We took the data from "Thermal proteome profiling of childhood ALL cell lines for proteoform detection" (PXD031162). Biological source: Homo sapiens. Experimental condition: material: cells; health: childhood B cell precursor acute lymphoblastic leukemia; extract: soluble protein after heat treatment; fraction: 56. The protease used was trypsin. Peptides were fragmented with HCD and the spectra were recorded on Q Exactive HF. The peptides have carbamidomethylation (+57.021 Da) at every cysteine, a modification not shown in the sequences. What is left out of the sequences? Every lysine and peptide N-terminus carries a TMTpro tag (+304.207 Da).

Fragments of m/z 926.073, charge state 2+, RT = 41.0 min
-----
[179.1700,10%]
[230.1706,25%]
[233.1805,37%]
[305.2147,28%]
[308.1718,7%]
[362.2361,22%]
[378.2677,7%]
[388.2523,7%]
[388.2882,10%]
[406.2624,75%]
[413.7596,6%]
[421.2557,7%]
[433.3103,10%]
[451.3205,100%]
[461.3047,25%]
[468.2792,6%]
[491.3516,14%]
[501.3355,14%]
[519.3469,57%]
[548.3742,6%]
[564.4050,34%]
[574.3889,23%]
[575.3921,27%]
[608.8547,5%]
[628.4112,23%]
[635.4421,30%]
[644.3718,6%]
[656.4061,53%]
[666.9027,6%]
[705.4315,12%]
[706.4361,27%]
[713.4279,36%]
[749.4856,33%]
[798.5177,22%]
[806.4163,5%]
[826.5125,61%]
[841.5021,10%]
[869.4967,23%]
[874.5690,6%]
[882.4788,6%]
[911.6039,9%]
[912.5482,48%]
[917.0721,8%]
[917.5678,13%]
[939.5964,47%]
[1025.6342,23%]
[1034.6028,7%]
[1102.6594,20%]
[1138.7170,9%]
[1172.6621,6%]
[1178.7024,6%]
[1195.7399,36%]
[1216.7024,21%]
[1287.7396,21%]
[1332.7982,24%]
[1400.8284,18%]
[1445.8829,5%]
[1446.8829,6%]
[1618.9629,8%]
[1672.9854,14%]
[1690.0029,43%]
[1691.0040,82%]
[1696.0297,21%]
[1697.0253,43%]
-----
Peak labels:
451.3205: y1
564.4050: y2
635.4421: y3
749.4856: y4
912.5482: y5
1025.6342: y6
1138.7170: y7
1195.7399: y8
1332.7982: y9
666.9027: y9++
1445.8829: y10
406.2624: b1
519.3469: b2
656.4061: b3
713.4279: b4
826.5125: b5
413.7596: b5++
939.5964: b6
1102.6594: b7
1216.7024: b8
608.8547: b8++
1287.7396: b9
644.3718: b9++
1400.8284: b10
433.3103: y1-H2O
1178.7024: y8-NH3
501.3355: b2-H2O
378.2677: a1
491.3516: a2
628.4112: a3
798.5177: a5
911.6039: a6
917.0721: p-H2O++
917.5678: p-NH3++
308.1718: internal-IHG
421.2557: internal-IHGL
305.2147: intact tag
1446.8829: y10 13C
Sequences that fit:
#1 TIHGLIYNALK [secure]
Mods: only the fixed ones
Chemical formula: C74[13C]14H145N17[15N]4O21
Theoretical neutral mass: 1850.1275 Da
Intensity explained: 65%
Bond coverage: 10 of 10
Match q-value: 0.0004